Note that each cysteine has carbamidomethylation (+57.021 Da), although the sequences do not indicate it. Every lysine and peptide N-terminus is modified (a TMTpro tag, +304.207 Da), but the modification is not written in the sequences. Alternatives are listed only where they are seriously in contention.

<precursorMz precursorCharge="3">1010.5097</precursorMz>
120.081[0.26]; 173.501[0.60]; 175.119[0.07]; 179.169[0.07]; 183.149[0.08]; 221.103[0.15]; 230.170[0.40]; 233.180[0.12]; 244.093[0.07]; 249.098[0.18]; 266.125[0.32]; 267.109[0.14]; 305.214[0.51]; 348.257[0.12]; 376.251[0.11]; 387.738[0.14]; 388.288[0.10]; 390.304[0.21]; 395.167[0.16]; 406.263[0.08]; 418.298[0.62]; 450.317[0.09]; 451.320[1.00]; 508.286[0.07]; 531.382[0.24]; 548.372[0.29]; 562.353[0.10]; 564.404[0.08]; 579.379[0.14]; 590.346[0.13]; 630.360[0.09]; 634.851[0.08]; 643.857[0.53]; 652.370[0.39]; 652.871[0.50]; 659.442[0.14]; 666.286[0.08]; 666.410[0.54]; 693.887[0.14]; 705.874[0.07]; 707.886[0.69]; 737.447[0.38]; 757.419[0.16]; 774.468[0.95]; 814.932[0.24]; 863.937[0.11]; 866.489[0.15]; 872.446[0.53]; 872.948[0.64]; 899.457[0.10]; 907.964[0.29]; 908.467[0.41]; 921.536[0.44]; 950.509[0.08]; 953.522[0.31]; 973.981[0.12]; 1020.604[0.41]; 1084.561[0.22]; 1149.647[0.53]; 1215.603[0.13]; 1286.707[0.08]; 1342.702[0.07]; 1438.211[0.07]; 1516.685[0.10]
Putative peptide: ILQDFVEHQVDDAMMSEASQK
P(correct): 99%
Molecular formula: C118[13C]14H211N29[15N]4O43S2
Monoisotopic mass: 3028.5131 Da
Share of listed intensity explained: 74%
Bond coverage: 20 of 20
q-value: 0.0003
Protein match: Asparagine synthetase [glutamine-hydrolyzing] (Asns, P49088)
Protein positions: 484-504
Stretches of unproven order: none
Peak identities:
* 451.320 = y1
* 774.468 = b4
* 707.886 = b9^2
* 872.948 = b12^2+i
* 418.298 = b1
* 666.410 = y3
* 872.446 = b12^2
* 1149.647 = b7
* 643.857 = b8^2
* 305.214 = whole tag
* 921.536 = b5
* 908.467 = b13^2+i
* 1020.604 = b6
* 737.447 = y4
* 266.125 = int(HQ)
* 953.522 = y6
* 907.964 = b13^2
* 120.081 = imm. F
* 814.932 = b11^2
* 531.382 = b2
* 1084.561 = y7
* 390.304 = a1
* 249.098 = int(EH-H2O)
* 395.167 = int(EHQ)
* 757.419 = b10^2
* 866.489 = y5
* 579.379 = y2
* 659.442 = b3
* 267.109 = int(EH)
* 1215.603 = y8
* 863.937 = b12-NH3^2
* 1516.685 = y11
* 562.353 = y2-NH3
* 899.457 = b13-NH3^2
* 634.851 = b8-H2O^2
* 1286.707 = b8
* 244.093 = int(QD)

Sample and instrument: The sample under study is from Rattus norvegicus. Digestion: trypsin. Fragmentation was carried out by HCD, with Orbitrap Fusion as the instrument.